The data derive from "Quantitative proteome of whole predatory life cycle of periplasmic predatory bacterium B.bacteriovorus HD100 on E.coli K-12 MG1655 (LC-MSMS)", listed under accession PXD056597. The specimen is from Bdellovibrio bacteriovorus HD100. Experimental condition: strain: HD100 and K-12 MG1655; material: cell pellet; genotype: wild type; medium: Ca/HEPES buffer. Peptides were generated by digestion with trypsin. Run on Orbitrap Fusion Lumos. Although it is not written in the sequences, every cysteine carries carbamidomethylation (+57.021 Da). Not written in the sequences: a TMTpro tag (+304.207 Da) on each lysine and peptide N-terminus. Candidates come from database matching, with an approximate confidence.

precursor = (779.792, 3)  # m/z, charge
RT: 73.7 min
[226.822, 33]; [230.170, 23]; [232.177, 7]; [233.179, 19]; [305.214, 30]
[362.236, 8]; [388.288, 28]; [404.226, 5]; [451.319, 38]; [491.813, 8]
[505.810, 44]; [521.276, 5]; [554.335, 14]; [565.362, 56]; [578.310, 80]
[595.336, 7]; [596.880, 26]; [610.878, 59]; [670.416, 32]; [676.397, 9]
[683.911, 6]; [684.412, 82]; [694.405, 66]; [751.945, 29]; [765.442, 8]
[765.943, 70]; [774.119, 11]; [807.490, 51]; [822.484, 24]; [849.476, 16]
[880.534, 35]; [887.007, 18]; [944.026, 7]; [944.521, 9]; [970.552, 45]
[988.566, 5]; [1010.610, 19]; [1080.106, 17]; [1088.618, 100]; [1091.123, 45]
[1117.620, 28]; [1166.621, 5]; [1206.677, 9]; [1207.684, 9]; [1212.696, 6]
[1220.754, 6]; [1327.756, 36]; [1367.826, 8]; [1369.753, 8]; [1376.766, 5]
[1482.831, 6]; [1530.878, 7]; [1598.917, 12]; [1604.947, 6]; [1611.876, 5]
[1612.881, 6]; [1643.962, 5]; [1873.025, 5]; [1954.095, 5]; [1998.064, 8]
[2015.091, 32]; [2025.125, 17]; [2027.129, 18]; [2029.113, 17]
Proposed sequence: GTDKPLFYIENK
Confidence in the match: 99%
PTMs: only the fixed ones
Matched intensity: 60%
Bond coverage: 10 of 11
Protein's organism: Bdellovibrio bacteriovorus
Order not shown by the fragments: T2-D3
Peak labels:
[226.822, 33] <?>; [230.170, 23] <?>; [232.177, 7] <?>; [233.179, 19] <?>; [305.214, 30] <whole tag>
[362.236, 8] <b1+>; [388.288, 28] <?>; [404.226, 5] <?>; [451.319, 38] <y1+>; [491.813, 8] <?>
[505.810, 44] <b4++>; [521.276, 5] <int PLFY>; [554.335, 14] <b5++>; [565.362, 56] <y2+>; [578.310, 80] <b3+>
[595.336, 7] <?>; [596.880, 26] <?>; [610.878, 59] <b6++>; [670.416, 32] <?>; [676.397, 9] <y3-H2O+>
[683.911, 6] <?>; [684.412, 82] <b7++>; [694.405, 66] <y3+>; [751.945, 29] <?>; [765.442, 8] <?>
[765.943, 70] <b8++>; [774.119, 11] <parent-NH3+++>; [807.490, 51] <y4+>; [822.484, 24] <b9++>; [849.476, 16] <?>
[880.534, 35] <y9++>; [887.007, 18] <b10++>; [944.026, 7] <b11++>; [944.521, 9] <b11++ 13C>; [970.552, 45] <y5+>
[988.566, 5] <y11++>; [1010.610, 19] <b4+>; [1080.106, 17] <?>; [1088.618, 100] <?>; [1091.123, 45] <?>
[1117.620, 28] <y6+>; [1166.621, 5] <?>; [1206.677, 9] <?>; [1207.684, 9] <?>; [1212.696, 6] <y7-H2O+>
[1220.754, 6] <b6+>; [1327.756, 36] <y8+>; [1367.826, 8] <b7+>; [1369.753, 8] <?>; [1376.766, 5] <?>
[1482.831, 6] <?>; [1530.878, 7] <b8+>; [1598.917, 12] <?>; [1604.947, 6] <?>; [1611.876, 5] <?>
[1612.881, 6] <?>; [1643.962, 5] <b9+>; [1873.025, 5] <?>; [1954.095, 5] <?>; [1998.064, 8] <?>
[2015.091, 32] <?>; [2025.125, 17] <?>; [2027.129, 18] <?>; [2029.113, 17] <?>